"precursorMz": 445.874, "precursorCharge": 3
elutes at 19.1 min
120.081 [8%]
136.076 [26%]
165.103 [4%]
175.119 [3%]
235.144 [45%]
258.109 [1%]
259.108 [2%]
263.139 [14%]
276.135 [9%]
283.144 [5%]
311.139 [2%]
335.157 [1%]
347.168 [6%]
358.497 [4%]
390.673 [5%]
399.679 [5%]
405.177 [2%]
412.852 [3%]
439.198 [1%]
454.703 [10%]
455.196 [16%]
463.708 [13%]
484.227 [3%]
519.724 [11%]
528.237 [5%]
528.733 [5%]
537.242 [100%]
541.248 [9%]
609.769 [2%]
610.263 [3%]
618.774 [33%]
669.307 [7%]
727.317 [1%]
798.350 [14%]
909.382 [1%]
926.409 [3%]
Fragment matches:
175.12  y1
347.17  y3
484.23  y4
541.25  y5
669.31  y6
335.16  y6++
798.35  y7
399.68  y7++
926.41  y8
463.71  y8++
537.24  y9++
358.50  y9+++
618.77  y10++
412.85  y10+++
263.14  b2
390.67  y7-H2O++
909.38  y8-NH3
454.70  y8-H2O++
455.20  y8-NH3++
528.24  y9-H2O++
528.73  y9-NH3++
609.77  y10-H2O++
610.26  y10-NH3++
235.14  a2
258.11  internal-QE
276.14  internal-FQ
283.14  internal-YF-CO
311.14  internal-YF
405.18  internal-FQE
439.20  internal-YFQ
120.08  imm F
136.08  imm Y
What it could be:
1. VYFQEQGHGDR | 99%
PTMs: none | Molecular formula: C58H82N18O19 | Bond coverage: 9 of 10 | Order not shown by the fragments: G9-D10

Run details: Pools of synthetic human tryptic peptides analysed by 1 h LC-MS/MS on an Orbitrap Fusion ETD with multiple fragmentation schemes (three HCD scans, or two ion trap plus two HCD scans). Sample conditions: run type: standard. The method of fragmentation was HCD. Sample: chemically synthesised peptides.